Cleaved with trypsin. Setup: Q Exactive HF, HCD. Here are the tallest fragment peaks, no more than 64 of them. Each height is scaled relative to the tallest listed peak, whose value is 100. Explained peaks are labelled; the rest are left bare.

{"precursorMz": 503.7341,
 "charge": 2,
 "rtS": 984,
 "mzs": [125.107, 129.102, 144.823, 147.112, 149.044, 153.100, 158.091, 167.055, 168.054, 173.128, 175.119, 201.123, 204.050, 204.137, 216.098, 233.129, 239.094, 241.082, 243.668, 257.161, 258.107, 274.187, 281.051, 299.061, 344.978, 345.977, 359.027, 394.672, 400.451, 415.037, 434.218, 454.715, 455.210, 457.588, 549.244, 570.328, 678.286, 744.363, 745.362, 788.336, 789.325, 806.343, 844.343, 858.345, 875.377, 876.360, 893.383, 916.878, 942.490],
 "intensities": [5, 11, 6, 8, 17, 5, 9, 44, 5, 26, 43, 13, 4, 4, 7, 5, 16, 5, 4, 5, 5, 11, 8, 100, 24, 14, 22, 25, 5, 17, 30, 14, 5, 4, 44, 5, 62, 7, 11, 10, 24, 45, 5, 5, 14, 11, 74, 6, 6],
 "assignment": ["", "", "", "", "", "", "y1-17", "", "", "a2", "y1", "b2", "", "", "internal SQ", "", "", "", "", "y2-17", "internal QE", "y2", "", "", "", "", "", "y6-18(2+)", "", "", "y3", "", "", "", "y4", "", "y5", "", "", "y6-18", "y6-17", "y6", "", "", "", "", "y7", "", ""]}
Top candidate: LSQEDC[Carbamidomethyl]VR (0.99)
Chemical formula: C39H67N13O16S
Mass error: -1.3 ppm
Bonds covered: 7 of 7
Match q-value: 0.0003
Observed mass: 1005.454 Da